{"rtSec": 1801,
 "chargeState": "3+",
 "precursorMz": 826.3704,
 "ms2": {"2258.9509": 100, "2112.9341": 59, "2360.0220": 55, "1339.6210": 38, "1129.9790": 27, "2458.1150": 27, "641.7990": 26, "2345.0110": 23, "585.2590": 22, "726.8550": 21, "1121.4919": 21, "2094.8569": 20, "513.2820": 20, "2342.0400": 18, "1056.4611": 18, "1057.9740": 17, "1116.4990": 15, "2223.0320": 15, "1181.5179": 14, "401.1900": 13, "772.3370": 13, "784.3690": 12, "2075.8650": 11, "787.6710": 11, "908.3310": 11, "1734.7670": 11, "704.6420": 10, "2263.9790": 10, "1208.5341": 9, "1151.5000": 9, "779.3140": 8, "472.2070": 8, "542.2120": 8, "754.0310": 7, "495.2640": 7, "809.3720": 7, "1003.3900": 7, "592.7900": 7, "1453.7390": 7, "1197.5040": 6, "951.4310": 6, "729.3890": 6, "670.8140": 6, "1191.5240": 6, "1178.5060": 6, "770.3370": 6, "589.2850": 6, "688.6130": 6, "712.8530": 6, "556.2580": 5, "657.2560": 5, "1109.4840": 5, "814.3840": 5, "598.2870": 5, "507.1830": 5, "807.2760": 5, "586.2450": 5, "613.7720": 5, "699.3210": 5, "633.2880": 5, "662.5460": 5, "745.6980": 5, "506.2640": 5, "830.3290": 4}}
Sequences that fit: {"ERNLPSDNQDLGLDGQEDDFTV": 0.90}
Modified residues: none | Elemental formula: C102H157N29O43 | Calculated mass: 2476.0990 Da | Precursor error: -3.9 ppm | Backbone bonds with an ion: 9 of 21 | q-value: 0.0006 | Protein match: Serglycin (SRGN, A0A0B8RT48) | Position in protein: 130-151 | Species: Sus scrofa | Measured neutral mass: 2476.089 Da | Specificity: one end was not made by the enzyme | Stretches of unproven order: E1-L4, P5-D10, G15-D19
Matched peaks: {"b4-H2O": 495.2640, "b4": 513.2820, "b10^2": 585.2590, "b11-NH3^2": 633.2880, "b11^2": 641.7990, "b13^2": 726.8550, "b14^2": 784.3690, "b19^2": 1056.4611, "b20-NH3^2": 1121.4919, "b20^2": 1129.9790, "b10-H2O": 1151.5000, "y11-NH3": 1178.5060, "b12": 1339.6210, "b19-NH3": 2094.8569, "b20": 2258.9509, "b21-H2O": 2342.0400, "b21": 2360.0220}

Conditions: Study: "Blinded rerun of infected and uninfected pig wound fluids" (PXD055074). The material is from Sus scrofa domesticus. Experimental condition: material: wound fluid from dressing; time: 24 hours post infection (day 1); extract: endogenous peptides (30 kDa filtrate). The proteins were cleaved with trypsin. Instrument = timsTOF HT.